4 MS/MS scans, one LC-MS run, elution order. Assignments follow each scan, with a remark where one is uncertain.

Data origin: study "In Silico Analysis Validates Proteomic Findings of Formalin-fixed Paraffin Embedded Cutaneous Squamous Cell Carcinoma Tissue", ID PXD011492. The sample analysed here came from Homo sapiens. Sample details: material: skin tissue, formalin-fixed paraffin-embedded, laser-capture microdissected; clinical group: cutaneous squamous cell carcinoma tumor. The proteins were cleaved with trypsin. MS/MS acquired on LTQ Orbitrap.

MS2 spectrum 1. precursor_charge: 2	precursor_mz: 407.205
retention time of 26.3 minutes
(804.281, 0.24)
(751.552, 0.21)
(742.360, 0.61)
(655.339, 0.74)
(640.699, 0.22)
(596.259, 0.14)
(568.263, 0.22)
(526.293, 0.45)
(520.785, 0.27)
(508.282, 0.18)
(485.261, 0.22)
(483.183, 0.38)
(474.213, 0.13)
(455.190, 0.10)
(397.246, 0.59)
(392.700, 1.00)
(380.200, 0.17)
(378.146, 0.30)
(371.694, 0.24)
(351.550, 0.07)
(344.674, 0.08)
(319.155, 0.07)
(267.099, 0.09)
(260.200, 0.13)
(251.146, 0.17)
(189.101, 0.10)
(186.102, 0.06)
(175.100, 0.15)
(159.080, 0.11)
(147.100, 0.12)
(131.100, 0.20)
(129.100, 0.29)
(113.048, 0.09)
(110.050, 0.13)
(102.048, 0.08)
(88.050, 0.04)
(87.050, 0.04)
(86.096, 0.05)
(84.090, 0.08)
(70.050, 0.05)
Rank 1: ASEEHLK
Reliability: almost certain
Modifications: none
Ion assignments: y2 (260.200), y3 (397.246), y4 (526.293), y5 (655.339), y6 (742.360), y6 2+ (371.694), b2 (159.080), y1-H2O (129.100), y4-H2O (508.282), int(SEEH) (483.183), L/I immonium (86.096)

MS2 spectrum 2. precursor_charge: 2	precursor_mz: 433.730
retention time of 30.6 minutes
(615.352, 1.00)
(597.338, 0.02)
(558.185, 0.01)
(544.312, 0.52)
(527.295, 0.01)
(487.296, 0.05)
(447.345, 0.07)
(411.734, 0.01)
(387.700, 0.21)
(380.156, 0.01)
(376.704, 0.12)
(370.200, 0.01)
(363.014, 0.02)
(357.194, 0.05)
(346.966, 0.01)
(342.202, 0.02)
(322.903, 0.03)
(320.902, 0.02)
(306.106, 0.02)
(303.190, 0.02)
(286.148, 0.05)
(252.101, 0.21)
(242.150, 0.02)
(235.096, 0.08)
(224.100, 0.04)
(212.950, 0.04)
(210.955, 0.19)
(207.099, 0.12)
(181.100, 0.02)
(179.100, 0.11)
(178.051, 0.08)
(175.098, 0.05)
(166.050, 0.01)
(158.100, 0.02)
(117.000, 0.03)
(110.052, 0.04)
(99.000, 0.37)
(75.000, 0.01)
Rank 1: HGGAGSPRK
Reliability: highly likely
Modifications: none
Ion assignments: y4 (487.296), y5 (544.312), y6 (615.352), b3 (252.101), b5 (380.156), y5-NH3 (527.295), y6-H2O (597.338)

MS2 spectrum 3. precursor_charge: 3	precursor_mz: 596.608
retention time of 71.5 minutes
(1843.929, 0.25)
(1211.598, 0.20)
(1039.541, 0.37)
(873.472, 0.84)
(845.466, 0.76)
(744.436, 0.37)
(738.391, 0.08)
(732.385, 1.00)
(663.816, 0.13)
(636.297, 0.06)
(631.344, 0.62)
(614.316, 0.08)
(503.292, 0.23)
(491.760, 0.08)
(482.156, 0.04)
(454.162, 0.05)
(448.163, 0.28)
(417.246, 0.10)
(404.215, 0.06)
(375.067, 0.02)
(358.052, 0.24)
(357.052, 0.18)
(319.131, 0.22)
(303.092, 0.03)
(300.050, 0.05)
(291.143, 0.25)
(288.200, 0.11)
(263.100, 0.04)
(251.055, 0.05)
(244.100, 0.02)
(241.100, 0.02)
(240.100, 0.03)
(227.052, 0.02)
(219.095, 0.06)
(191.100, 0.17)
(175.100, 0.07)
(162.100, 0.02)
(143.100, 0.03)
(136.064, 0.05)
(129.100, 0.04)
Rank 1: AFDQDGDGHITVDELR
Reliability: almost certain
Modifications: none
Ion assignments: y2 (288.200), y3 (417.246), y5 (631.344), y6 (732.385), y7 (845.466), y8 2+ (491.760), y9 (1039.541), y11 (1211.598), y12 2+ (663.816), y5-NH3 (614.316), int(FD) (263.100)

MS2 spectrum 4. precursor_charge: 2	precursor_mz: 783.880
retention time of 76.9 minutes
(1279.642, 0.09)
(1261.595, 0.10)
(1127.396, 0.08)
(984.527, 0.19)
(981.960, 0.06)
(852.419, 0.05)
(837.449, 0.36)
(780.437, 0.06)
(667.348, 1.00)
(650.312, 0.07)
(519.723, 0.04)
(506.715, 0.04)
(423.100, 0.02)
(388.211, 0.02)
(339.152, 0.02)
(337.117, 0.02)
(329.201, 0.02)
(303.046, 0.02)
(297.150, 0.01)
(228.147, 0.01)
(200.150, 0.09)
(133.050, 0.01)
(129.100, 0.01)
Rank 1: unidentified